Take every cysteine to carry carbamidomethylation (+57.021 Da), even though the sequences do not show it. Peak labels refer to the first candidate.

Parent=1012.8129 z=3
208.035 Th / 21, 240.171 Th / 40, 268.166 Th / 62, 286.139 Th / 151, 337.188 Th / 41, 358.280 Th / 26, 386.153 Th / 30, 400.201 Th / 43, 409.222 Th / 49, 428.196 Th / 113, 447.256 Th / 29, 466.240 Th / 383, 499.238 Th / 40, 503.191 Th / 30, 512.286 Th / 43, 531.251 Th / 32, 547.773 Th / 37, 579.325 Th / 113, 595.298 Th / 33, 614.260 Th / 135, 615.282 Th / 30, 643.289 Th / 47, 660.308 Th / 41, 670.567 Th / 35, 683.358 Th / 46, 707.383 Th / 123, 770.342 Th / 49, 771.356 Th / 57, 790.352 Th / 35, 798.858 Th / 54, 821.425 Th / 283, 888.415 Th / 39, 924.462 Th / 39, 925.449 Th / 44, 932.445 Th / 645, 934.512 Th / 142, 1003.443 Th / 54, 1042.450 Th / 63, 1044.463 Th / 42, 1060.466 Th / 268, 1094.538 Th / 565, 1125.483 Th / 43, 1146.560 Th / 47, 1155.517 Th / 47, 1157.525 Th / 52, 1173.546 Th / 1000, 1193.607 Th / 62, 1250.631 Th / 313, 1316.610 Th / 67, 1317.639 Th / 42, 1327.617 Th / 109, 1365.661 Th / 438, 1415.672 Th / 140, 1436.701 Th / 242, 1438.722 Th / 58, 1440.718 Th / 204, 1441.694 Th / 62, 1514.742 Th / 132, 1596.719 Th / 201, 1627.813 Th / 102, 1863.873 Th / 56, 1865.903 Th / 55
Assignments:
409.222 → y3 +SFR
466.240 → y4 +G
579.325 → y5 +I
707.383 → y6 +Q
821.425 → y7 +N
934.512 → y8 +I
1094.538 → y9 +C
547.773 → y9^2
1193.607 → y10 +V
1250.631 → y11 +G
1365.661 → y12 +N(deam)
1436.701 → y13 +A
1596.719 → y14 +C
798.858 → y14^2
1863.873 → y17 +PGI
932.445 → y17^2
286.139 → b3 +AVD
643.289 → b6 +IDE
1060.466 → b9 +CKE
1173.546 → b10 +I
1327.617 → b12 +PG
1440.718 → b13 +I
790.352 → y14-NH3^2
1042.450 → b9-H2O
268.166 → int IPG
428.196 → int PGIC
614.260 → int PGICAN(deam)
Assignment: AVDIDECKEIPGICAN(deam)GVCINQIGSFR
Assignment confidence: firm, 99%
Mods: deamidation on N16
Precursor mass error: +0.6 ppm
Matched intensity: 77%
Bonds covered: 17 of 26
Source protein: Fibrillin-2 (FBN2, P35556)
Location: 1806-1832
Protein's organism: Homo sapiens

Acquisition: The sample material stems from Homo sapiens. The sample: strain: OVCAR3; material: exosomes from cell culture; health: epithelial ovarian cancer; method: Q Exactive LC-MS/MS. Digest: trypsin. These are HCD spectra.